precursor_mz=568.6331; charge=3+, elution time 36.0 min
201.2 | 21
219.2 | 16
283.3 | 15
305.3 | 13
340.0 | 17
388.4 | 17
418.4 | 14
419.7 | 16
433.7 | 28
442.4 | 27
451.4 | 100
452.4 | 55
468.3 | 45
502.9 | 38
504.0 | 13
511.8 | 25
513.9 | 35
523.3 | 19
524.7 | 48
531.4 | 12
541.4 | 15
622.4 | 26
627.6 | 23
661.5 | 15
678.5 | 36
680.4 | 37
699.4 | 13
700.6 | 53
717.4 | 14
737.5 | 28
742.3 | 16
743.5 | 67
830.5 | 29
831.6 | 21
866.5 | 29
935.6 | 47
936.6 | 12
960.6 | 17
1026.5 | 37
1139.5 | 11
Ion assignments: 451.4 -> y1+ | 283.3 -> y2++ | 678.5 -> y3+ | 340.0 -> y3++ | 419.7 -> y4++ | 622.4 -> b3+ | 737.5 -> b4+ | 866.5 -> b5+ | 433.7 -> b5++ | 1026.5 -> b6+ | 513.9 -> b6++ | 1139.5 -> b7+ | 627.6 -> b8++ | 661.5 -> y3-NH3+ | 523.3 -> a2+
Top candidate: [iTRAQ8plex]-M[Oxidation]VADEC[Carbamidomethyl]LNK[iTRAQ8plex] 0.99
Mods: an iTRAQ 8-plex tag on the N-terminus, oxidation on M1, carbamidomethylation on C6 and an iTRAQ 8-plex tag on K9; Monoisotopic mass: 1702.8844 Da; Observed mass: 1702.877 Da; Order not fixed by the main ion series: M1-A3

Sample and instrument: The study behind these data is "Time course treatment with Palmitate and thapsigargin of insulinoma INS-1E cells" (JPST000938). The specimen is from Rattus rattus. Recorded for this sample: material: INS-1E insulinoma cells; strain: INS-1E. Peptides were generated by digestion with trypsin. The peptide ions were fragmented by CID; the mass spectrometer was LTQ Orbitrap Velos. Fragment masses are of low resolution, good to about 0.5 m/z.